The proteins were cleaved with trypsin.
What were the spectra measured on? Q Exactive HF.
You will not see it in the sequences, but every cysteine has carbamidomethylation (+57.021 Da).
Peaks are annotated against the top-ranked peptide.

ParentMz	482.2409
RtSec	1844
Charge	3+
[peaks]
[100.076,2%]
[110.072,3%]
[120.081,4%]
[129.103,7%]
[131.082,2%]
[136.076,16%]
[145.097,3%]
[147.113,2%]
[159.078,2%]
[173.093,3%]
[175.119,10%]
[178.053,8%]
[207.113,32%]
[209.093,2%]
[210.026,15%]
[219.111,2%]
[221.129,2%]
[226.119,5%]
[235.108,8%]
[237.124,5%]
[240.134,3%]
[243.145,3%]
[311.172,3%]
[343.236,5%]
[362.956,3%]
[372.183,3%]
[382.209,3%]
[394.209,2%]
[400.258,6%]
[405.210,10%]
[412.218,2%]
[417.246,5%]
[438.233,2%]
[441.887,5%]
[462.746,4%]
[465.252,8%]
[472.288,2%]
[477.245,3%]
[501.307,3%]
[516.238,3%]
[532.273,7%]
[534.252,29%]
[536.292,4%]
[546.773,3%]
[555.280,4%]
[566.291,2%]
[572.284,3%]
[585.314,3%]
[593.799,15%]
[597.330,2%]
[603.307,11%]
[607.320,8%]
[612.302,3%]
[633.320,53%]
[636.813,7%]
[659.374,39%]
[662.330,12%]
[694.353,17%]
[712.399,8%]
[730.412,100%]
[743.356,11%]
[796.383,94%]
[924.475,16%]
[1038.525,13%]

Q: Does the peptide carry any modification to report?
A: Modifications to report: none.

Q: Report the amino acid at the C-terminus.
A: The residue is arginine (R).

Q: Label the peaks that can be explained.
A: y1 (175.119); y3 (405.210); y4 (534.252); y5 (633.320); y6 (796.383); y7 (924.475); y7++ (462.746); y8 (1038.525); y9++ (555.280); y10++ (636.813); b2 (173.093); y4-H2O (516.238); y9-NH3++ (546.773); a2 (145.097); int(YANK) (477.245); imm Y (136.076)

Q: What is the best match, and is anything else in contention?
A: ATYANKYVETER
Probability: 99%
Apparently also in the isolation window: SFAGTTGPVK, charge 2, m/z 482.76; its peaks: y1 (147.113); b2 (235.108); y3 (343.236); y4 (400.258); y5 (501.307); y7 (659.374); y8 (730.412)